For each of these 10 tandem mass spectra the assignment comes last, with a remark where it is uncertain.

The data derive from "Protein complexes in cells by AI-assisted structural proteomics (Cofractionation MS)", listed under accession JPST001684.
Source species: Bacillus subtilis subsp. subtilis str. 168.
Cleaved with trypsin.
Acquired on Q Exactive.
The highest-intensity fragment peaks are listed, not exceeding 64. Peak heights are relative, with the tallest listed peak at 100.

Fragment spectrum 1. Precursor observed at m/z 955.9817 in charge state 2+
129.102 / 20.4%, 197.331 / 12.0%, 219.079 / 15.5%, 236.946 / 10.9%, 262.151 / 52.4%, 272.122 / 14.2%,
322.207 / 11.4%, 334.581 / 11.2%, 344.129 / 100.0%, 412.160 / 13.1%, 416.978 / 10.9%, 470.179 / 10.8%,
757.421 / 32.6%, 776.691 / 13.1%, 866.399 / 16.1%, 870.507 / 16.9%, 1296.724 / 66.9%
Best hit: VGDPMDPDTIIGPLIN[Deamidated]SR, 0.90
Explained intensity: 71%
Taxon: Bacillus subtilis
Peaks accounted for:
| m/z | ion |
|---|---|
| 344.13 | internal DPM |
| 1296.72 | y12 |
| 262.15 | y2 |
| 757.42 | y7 |
| 129.10 | a2 |
| 870.51 | y8 |
| 272.12 | b3 |

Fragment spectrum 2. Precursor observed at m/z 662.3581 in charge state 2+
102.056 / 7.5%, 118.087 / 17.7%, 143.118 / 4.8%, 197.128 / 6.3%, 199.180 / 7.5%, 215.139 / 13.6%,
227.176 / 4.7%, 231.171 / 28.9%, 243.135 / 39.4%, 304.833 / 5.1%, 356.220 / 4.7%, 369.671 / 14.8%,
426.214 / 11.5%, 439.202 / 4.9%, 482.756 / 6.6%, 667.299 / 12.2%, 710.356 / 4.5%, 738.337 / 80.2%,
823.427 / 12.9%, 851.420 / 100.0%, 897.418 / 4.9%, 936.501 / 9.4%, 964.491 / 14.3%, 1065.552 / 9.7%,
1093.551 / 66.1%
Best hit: RGD[Dehydrated]GAPMAIIELV, 0.85
Explained intensity: 90%
Taxon: Bacillus subtilis
Peaks accounted for:
| m/z | ion |
|---|---|
| 851.42 | b9 |
| 738.34 | b8 |
| 1093.55 | b11 |
| 243.14 | internal IE |
| 231.17 | y2 |
| 118.09 | y1 |
| 369.67 | b8^2 |
| 215.14 | internal IE-CO |
| 823.43 | a9 |
| 667.30 | b7 |
| 426.21 | b9^2 |
| 1065.55 | a11 |
| 102.06 | imm E |
| 199.18 | internal II-CO |
| 482.76 | b10^2 |
| 439.20 | b5 |
| 227.18 | internal II |
| 356.22 | internal IIE |

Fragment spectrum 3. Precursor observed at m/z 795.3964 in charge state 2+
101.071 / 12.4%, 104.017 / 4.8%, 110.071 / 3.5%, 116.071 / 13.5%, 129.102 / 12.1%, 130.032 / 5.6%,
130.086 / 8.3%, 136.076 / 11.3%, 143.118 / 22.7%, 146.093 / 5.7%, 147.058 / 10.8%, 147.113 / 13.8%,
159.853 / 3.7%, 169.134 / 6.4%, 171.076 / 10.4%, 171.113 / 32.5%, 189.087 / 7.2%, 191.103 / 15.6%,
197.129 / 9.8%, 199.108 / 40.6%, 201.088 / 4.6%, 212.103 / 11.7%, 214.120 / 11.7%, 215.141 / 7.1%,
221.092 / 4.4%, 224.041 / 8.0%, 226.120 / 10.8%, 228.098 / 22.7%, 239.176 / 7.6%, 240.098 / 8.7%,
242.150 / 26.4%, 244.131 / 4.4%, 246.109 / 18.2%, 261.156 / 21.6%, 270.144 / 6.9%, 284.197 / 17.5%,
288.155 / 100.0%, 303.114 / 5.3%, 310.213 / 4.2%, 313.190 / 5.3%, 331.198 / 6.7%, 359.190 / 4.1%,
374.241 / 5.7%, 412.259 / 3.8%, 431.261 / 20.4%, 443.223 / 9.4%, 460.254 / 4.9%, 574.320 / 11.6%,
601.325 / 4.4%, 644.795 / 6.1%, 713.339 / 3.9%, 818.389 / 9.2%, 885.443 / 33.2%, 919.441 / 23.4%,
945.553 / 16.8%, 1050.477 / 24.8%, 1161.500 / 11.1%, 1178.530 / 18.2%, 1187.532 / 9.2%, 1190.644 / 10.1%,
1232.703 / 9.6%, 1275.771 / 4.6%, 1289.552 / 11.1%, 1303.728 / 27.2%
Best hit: GLIQQMTDEE[Methyl]GLNK, 0.85
Explained intensity: 33%
Taxon: Bacillus subtilis
Peaks accounted for:
| m/z | ion |
|---|---|
| 171.11 | b2 |
| 1050.48 | y9 |
| 919.44 | y8 |
| 143.12 | a2 |
| 261.16 | y2 |
| 431.26 | y4 |
| 1178.53 | y10 |
| 284.20 | b3 |
| 147.11 | y1 |
| 101.07 | imm Q |
| 129.10 | y1-H2O |
| 574.32 | y5 |
| 1161.50 | y10-NH3 |
| 818.39 | y7 |
| 130.09 | y1-NH3 |
| 644.80 | y11-H2O^2 |
| 374.24 | y3 |
| 244.13 | y2-NH3 |
| 412.26 | b4 |

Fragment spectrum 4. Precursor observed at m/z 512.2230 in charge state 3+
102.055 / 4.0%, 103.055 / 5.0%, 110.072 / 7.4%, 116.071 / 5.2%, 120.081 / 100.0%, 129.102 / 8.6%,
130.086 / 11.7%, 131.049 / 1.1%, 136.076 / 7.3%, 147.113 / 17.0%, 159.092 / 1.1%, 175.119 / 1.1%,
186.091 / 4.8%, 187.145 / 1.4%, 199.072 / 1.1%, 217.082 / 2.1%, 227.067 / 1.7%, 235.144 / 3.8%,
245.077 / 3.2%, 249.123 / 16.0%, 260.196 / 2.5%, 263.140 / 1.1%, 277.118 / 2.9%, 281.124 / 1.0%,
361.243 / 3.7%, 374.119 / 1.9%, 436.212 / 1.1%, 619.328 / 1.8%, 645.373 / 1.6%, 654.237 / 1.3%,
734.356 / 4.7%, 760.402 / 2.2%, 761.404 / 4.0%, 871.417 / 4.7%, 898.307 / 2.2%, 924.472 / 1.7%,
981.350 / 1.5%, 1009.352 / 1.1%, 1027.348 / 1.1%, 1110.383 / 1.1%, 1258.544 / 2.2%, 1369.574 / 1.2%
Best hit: FEDEE[Methyl]HDE[Methyl]DTIK, 0.20; FEDE[Methyl]EHDE[Methyl]DTIK, 0.20; FEDEE[Methyl]HDED[Methyl]TIK, 0.10; FEDE[Methyl]EHDED[Methyl]TIK, 0.10
The site of the modification is ambiguous.
Peaks accounted for, assuming the first:
| m/z | ion |
|---|---|
| 120.08 | imm F |
| 147.11 | y1 |
| 249.12 | a2 |
| 130.09 | y1-NH3 |
| 129.10 | y1-H2O |
| 110.07 | imm H |
| 871.42 | y7 |
| 734.36 | y6 |
| 102.06 | imm E |
| 361.24 | y3 |
| 245.08 | internal ED |
| 277.12 | b2 |
| 260.20 | y2 |
| 1258.54 | y10 |
| 217.08 | internal DT |
| 374.12 | internal EDE |
| 619.33 | y5 |
| 227.07 | internal ED-H2O |
| 1369.57 | y11-H2O |
| 436.21 | y7^2 |
| 199.07 | internal DT-H2O |
| 281.12 | internal E[Methyl]H |

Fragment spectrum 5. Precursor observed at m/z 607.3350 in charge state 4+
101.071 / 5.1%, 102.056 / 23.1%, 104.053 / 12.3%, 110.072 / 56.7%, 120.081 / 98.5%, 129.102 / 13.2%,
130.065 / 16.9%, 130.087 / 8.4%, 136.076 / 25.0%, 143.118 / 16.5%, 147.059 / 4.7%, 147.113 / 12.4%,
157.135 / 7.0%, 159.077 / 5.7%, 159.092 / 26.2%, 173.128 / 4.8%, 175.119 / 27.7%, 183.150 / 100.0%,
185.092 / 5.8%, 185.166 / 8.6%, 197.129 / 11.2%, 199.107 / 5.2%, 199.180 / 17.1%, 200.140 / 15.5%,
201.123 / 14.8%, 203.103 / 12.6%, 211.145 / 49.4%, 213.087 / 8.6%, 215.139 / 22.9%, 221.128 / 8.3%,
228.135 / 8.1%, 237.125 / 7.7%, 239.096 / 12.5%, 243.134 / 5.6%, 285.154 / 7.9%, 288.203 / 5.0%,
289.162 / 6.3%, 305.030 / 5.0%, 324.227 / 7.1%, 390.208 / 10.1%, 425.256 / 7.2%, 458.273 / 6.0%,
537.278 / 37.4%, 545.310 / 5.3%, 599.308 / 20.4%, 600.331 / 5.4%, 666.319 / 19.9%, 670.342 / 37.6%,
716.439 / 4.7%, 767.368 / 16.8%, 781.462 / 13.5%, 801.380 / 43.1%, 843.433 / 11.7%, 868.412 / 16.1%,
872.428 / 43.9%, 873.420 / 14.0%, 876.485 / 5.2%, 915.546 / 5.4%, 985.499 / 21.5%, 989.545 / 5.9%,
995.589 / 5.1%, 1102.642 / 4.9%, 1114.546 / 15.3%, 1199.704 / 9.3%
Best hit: PIIAAIHGAALGGGLELAMAC[+71.0371]HIR, 0.90
Taxon: Bacillus subtilis
Peaks accounted for:
| m/z | ion |
|---|---|
| 183.15 | a2 |
| 110.07 | imm H |
| 211.15 | b2 |
| 872.43 | y7 |
| 801.38 | y6 |
| 670.34 | y5 |
| 175.12 | y1 |
| 102.06 | imm E |
| 215.14 | internal LE-CO |
| 985.50 | y8 |
| 599.31 | y4 |
| 1114.55 | y9 |
| 104.05 | imm M |
| 1199.70 | b14 |
| 228.14 | internal LGG |
| 285.15 | internal LGGG |
| 425.26 | y3 |
| 324.23 | b3 |
| 458.27 | b10^2 |
| 243.13 | internal LE |
| 915.55 | b10 |
| 288.20 | y2 |
| 716.44 | b7 |

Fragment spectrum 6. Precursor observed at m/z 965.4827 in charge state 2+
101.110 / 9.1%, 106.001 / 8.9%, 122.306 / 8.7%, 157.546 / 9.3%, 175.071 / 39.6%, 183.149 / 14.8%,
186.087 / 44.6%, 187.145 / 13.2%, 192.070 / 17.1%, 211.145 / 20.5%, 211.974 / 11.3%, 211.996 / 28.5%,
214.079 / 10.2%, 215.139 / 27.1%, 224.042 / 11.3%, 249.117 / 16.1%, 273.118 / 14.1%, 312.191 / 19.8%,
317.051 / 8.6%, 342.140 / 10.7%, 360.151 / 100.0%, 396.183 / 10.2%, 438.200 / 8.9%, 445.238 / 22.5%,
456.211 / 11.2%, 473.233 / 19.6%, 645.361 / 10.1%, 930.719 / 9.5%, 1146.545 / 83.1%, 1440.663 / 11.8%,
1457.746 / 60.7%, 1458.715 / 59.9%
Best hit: SSGQIPLTPSGEMVNGDIK, 0.90
Explained intensity: 69%
Taxon: Bacillus subtilis
Specificity: one end was not made by the enzyme
Peaks accounted for:
| m/z | ion |
|---|---|
| 360.15 | b4 |
| 1146.55 | y11 |
| 1457.75 | y14 |
| 186.09 | internal GQ |
| 175.07 | b2 |
| 215.14 | internal LT |
| 445.24 | a5 |
| 211.15 | internal IP |
| 312.19 | internal PLT |
| 473.23 | b5 |
| 183.15 | internal IP-CO |
| 273.12 | internal SGQ |
| 187.15 | internal LT-CO |
| 456.21 | b5-NH3 |
| 342.14 | b4-H2O |
| 214.08 | b3-H2O |
| 645.36 | y6 |

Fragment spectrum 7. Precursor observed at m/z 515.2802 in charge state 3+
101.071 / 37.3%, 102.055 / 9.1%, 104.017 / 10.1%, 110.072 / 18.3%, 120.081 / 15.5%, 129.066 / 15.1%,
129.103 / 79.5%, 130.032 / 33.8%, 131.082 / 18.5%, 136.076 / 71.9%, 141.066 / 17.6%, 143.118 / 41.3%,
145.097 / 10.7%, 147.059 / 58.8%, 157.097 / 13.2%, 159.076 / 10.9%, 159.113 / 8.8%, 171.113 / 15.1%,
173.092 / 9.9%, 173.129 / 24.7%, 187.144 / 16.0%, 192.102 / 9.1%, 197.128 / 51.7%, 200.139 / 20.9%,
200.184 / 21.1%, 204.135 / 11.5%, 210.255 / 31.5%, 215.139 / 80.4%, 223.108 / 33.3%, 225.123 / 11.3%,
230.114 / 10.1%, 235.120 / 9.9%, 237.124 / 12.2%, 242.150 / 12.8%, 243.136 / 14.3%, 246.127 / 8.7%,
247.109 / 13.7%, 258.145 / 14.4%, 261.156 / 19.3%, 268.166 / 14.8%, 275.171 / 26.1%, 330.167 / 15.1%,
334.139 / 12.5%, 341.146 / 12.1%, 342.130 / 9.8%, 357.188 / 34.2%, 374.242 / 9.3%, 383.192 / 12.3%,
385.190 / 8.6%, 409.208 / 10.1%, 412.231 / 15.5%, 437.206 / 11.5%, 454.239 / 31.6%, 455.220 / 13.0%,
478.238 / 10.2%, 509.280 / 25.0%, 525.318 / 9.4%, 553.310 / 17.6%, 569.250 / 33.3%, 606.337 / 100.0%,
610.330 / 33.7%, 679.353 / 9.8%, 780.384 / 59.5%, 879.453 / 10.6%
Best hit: RAEPVGC[+71.0371]TATILNK, 0.50
Peaks accounted for:
| m/z | ion |
|---|---|
| 129.10 | y1-H2O |
| 357.19 | b3 |
| 610.33 | b6 |
| 454.24 | b4 |
| 509.28 | precursor-H2O^3 |
| 261.16 | y2 |
| 131.08 | y2^2 |
| 553.31 | b5 |
| 525.32 | a5 |
| 374.24 | y3 |
| 102.06 | imm E |

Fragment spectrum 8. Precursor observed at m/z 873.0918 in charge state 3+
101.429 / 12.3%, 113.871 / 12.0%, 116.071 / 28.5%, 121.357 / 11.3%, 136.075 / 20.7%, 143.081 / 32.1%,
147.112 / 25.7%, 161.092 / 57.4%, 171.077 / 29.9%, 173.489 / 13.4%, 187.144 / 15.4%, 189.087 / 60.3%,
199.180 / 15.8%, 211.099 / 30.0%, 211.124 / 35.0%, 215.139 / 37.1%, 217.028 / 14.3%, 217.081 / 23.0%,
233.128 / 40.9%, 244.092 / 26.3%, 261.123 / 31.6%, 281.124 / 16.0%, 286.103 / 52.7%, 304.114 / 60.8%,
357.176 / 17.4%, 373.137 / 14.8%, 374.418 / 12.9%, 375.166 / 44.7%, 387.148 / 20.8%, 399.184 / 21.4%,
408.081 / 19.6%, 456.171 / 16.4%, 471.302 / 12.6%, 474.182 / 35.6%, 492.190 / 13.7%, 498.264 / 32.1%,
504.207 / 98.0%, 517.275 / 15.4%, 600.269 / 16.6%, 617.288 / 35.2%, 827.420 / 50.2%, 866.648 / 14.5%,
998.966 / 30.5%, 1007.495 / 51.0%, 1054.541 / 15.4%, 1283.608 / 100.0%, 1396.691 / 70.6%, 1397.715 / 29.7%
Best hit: STSDTIPYNEILNDNISLEHE[Methyl]AK, 0.35
Peaks accounted for:
| m/z | ion |
|---|---|
| 1283.61 | y11 |
| 504.21 | internal PYNE |
| 1396.69 | y12 |
| 304.11 | internal TSD |
| 189.09 | b2 |
| 161.09 | a2 |
| 286.10 | internal TSD-H2O |
| 827.42 | y7 |
| 375.17 | internal PYN |
| 474.18 | b5-H2O |
| 617.29 | internal PYNEI |
| 498.26 | y4 |
| 171.08 | b2-H2O |
| 147.11 | y1 |
| 136.08 | imm Y |
| 357.18 | internal NEI |
| 1054.54 | y9 |
| 373.14 | b4-H2O |
| 492.19 | b5 |

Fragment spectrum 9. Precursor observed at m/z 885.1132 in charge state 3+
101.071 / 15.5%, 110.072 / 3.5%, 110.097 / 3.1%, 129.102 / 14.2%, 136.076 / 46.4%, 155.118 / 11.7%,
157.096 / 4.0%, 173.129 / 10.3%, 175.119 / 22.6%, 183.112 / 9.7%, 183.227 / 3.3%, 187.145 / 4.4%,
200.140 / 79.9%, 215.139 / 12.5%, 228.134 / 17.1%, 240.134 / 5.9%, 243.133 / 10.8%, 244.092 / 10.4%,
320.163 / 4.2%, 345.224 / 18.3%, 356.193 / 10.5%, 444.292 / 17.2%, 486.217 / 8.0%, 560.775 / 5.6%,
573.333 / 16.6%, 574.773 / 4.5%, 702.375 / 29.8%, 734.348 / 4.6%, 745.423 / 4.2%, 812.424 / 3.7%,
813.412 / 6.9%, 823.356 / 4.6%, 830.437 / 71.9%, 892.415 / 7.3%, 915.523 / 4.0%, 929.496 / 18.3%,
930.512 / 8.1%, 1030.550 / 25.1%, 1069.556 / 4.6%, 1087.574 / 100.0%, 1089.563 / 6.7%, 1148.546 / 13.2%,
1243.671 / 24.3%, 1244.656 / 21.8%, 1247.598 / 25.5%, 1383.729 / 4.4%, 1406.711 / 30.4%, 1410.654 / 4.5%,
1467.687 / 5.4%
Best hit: NLQNTDHPN[Deamidated]IVYGVGTVQEEVGLR, 0.75; NLQN[Deamidated]TDHPNIVYGVGTVQEEVGLR, 0.20
The site of the modification is ambiguous.
Taxon: Bacillus subtilis
Peaks accounted for, assuming the first:
| m/z | ion |
|---|---|
| 1087.57 | y10 |
| 200.14 | a2 |
| 830.44 | y7 |
| 136.08 | imm Y |
| 1406.71 | y13 |
| 702.38 | y6 |
| 1247.60 | b11 |
| 1030.55 | y9 |
| 1243.67 | y12 |
| 175.12 | y1 |
| 929.50 | y8 |
| 345.22 | y3 |
| 444.29 | y4 |
| 228.13 | b2 |
| 573.33 | y5 |
| 101.07 | imm Q |
| 129.10 | internal GV-CO |
| 1148.55 | b10 |
| 356.19 | b3 |
| 486.22 | internal VQEE |
| 813.41 | y7-NH3 |
| 1467.69 | b13 |
| 734.35 | b13^2 |
| 1069.56 | y10-H2O |
| 574.77 | b10^2 |
| 1410.65 | b12 |
| 320.16 | internal VYG |
| 157.10 | internal GV |
| 812.42 | y7-H2O |
| 110.07 | imm H |

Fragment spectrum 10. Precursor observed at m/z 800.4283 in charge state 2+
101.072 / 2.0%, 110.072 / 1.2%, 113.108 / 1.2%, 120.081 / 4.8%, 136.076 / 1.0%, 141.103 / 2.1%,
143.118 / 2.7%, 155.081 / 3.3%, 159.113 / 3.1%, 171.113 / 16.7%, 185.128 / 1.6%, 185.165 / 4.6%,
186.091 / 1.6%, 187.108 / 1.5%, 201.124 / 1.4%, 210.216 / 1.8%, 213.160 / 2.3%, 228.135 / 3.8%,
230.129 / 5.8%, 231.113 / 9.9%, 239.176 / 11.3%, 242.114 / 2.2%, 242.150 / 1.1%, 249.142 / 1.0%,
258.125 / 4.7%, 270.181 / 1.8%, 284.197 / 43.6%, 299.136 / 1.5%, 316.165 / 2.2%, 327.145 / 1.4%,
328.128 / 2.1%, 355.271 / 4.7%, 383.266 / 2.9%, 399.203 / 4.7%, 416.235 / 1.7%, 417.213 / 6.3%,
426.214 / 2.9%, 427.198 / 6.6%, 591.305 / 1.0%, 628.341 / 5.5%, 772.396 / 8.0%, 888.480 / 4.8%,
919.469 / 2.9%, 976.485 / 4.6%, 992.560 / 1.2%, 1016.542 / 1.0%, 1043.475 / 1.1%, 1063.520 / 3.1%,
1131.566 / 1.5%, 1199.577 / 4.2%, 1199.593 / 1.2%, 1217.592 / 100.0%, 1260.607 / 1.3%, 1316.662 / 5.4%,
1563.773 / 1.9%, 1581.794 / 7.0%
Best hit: VAIVPGSGFGSPE[Methyl]NVR, 0.80; VAIVPGSGFGSPENVR[Methyl], 0.05
The site of the modification is ambiguous.
Taxon: Bacillus subtilis
Peaks accounted for, assuming the first:
| m/z | ion |
|---|---|
| 1217.59 | y12 |
| 284.20 | b3 |
| 171.11 | b2 |
| 772.40 | y7 |
| 628.34 | y5 |
| 1316.66 | y13 |
| 120.08 | imm F |
| 355.27 | a4 |
| 185.17 | internal IV-CO |
| 976.49 | y9 |
| 1199.58 | y12-H2O |
| 155.08 | internal PG |
| 1063.52 | y10 |
| 383.27 | b4 |
| 919.47 | y8 |
| 143.12 | a2 |
| 213.16 | internal IV |
| 242.11 | internal PGS |
| 185.13 | internal AI |
| 299.14 | internal PGSG |